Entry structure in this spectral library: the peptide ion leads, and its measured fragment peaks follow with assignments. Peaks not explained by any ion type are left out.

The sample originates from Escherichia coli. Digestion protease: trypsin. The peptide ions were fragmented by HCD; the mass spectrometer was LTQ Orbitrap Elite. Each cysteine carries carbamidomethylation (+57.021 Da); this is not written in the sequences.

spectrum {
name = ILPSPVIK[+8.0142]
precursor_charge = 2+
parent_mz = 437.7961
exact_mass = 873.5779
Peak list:
155.1278,4 [y1];
157.0970,4 [int. PS-CO];
167.0817,4 [int. PS-H2O];
169.1338,5 [int. PV-CO];
185.0928,12 [int. PS];
197.1294,10 [int. PV];
199.1809,100 [a2];
227.1764,25 [b2];
232.6687,2 [y4++];
264.1324,5 [int. PSP-H2O];
268.2116,10 [y2];
282.1445,5 [int. PSP];
310.2126,11 [int. PVI];
324.7126,57 [y6++];
381.2137,30 [int. PSPV];
464.3333,49 [y4];
494.2990,10 [int. PSPVI];
551.3642,19 [y5]
}
Reliability: 0.99

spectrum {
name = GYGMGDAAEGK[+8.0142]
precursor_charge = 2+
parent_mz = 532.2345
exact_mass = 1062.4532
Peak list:
136.0764,31 [imm Y];
193.0984,100 [a2];
212.1506,11 [y2];
221.0937,26 [b2];
278.1158,34 [b3];
341.1957,12 [y3];
483.2751,18 [y5];
523.2376,13 [prec-H2O++];
655.3233,46 [y7];
786.3688,10 [y8];
843.3812,62 [y9];
844.3949,15 [y9 isotope]
}
Reliability: 0.99

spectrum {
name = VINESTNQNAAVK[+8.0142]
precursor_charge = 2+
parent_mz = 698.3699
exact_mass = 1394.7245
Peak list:
137.1167,5 [y1-H2O];
155.1279,12 [y1];
185.1656,100 [a2];
213.1606,39 [b2];
216.0988,15 [int. TN];
226.0831,11 [int. NE-H2O];
228.1355,8 [int. IN];
244.0935,28 [int. NE];
254.1957,7 [y2];
313.1179,3 [int. NES-H2O];
325.2337,10 [y3];
327.2037,21 [b3];
331.1259,6 [int. NES];
357.1843,3 [int. INE];
385.1844,3 [int. QNAA];
396.2717,7 [y4];
456.2484,7 [b4];
510.3142,12 [y5];
638.3747,10 [y6];
735.3931,2 [y7-NH3];
752.4198,18 [y7];
853.4649,29 [y8];
922.4935,4 [y9-H2O];
940.4974,65 [y9];
1051.5248,3 [y10-H2O];
1069.5404,27 [y10];
1070.5308,2 [y10 isotope];
1165.5695,4 [y11-H2O];
1166.5607,13 [y11-NH3];
1183.5826,75 [y11]
}
Reliability: 0.99